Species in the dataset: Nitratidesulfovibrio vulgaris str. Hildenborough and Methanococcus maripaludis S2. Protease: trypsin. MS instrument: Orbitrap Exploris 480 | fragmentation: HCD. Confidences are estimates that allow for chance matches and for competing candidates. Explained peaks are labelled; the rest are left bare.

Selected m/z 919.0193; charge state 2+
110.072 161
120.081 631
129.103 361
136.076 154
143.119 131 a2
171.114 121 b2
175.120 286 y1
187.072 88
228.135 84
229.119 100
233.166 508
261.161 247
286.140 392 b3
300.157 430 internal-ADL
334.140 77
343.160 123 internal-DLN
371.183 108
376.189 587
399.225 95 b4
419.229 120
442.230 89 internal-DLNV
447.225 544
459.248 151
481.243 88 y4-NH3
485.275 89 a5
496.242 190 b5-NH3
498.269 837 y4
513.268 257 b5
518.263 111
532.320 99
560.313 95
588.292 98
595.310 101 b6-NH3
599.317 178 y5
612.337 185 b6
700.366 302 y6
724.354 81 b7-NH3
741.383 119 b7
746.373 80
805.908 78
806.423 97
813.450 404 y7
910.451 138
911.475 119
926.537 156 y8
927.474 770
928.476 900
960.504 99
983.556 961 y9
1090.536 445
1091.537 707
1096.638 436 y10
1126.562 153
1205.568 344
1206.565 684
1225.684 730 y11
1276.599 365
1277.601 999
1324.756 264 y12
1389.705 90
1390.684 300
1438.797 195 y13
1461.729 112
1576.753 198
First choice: VADLNVEIGIITTPPER
Posterior probability: 0.90
Mods: none
Elemental formula: C81H137N21O27
Calculated monoisotopic mass: 1835.9993 Da
Precursor error: +13.5 ppm
Bond coverage: 13 of 16
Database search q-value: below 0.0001
Protein: Redox-sensing transcriptional repressor Rex (rex, Q72DL3)
Protein positions: 144-160
Order not shown by the fragments: V1-A2, P14-E16
Likely interfering peptide: FIDALADYPELEFHR/2 at m/z 918.46, with b2 = 261.161; b3 = 376.189; b4 = 447.225; y3 = 459.248; b5 = 560.313; y4 = 588.292; b7 = 746.373; y7 = 927.474; y8 = 1090.536; y9 = 1205.568; y10 = 1276.599